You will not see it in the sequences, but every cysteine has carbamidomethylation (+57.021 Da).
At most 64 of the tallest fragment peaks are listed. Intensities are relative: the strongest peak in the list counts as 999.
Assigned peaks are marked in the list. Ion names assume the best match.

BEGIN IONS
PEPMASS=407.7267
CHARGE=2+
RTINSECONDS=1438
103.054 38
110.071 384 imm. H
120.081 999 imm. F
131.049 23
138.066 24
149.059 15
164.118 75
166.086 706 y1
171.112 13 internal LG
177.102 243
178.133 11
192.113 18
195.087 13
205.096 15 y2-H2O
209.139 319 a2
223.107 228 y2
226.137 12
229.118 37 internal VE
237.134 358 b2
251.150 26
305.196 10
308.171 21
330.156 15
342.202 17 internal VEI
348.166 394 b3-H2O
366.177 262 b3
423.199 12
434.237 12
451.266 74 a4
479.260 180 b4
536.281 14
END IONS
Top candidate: HVEILGF - 0.95
Mass error: +0.4 ppm | Matched intensity: 87% | Cleavages seen: 5 of 6 | Neutral mass: 813.439 Da | Peptide ends: one end was not made by the enzyme

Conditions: Source species: Mus musculus. The peptides result from digestion with trypsin. Tandem mass spectra were obtained on Q Exactive HF by means of HCD fragmentation.